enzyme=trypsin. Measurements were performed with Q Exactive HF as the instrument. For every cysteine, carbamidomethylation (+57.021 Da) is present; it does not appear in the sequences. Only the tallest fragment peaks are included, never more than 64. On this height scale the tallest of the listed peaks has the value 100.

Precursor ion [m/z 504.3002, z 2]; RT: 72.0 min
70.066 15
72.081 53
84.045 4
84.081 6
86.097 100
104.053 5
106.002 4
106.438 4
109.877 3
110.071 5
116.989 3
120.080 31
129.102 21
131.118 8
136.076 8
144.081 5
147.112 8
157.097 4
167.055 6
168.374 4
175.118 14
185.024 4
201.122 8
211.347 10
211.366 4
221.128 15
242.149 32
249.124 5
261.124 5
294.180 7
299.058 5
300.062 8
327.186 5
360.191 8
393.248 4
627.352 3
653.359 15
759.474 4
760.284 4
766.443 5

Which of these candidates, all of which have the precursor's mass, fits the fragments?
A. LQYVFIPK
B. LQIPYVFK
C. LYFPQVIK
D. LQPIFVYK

Selected: B, LQIPYVFK.

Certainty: 95%
Marked peaks: immonium P at 70.066, immonium V at 72.081, immonium Q-NH3 at 84.045, immonium K-NH3 at 84.081, immonium L/I at 86.097, immonium F at 120.080, y1-H2O at 129.102, immonium Y at 136.076, y1 at 147.112, b2 at 242.149, PY internal at 261.124, y2 at 294.180, y5++ at 327.186, PYV internal at 360.191, y3 at 393.248, y5 at 653.359, y6 at 766.443